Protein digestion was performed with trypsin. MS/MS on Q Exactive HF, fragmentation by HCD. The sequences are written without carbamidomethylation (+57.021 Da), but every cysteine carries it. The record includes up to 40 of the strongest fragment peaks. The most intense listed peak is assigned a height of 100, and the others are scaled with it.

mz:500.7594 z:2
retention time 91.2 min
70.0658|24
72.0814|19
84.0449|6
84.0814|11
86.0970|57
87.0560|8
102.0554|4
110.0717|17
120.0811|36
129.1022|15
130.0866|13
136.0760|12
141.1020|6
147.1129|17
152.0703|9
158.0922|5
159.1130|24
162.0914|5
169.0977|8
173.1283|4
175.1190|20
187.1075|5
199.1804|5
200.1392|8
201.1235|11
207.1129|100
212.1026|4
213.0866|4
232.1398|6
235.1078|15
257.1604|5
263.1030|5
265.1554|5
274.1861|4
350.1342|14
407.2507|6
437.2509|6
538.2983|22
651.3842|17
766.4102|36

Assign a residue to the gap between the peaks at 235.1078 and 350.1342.
Delta = 115.0264; match: aspartate (D) (residue mass 115.0269).

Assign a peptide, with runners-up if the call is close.
1. SFDITYVR [99%]

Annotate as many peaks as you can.
72.0814: V immonium, 86.0970: L/I immonium, 120.0811: F immonium, 136.0760: Y immonium, 158.0922: y1-17, 175.1190: y1, 207.1129: a2, 235.1078: b2, 257.1604: y2-17, 263.1030: internal FD, 274.1861: y2, 350.1342: b3, 437.2509: y3, 538.2983: y4, 651.3842: y5, 766.4102: y6

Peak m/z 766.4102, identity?
The peak at m/z 766.4102 comes from y6, that is, the last 6 residues (DITYVR), charge 1+.

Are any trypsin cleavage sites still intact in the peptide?
None were missed.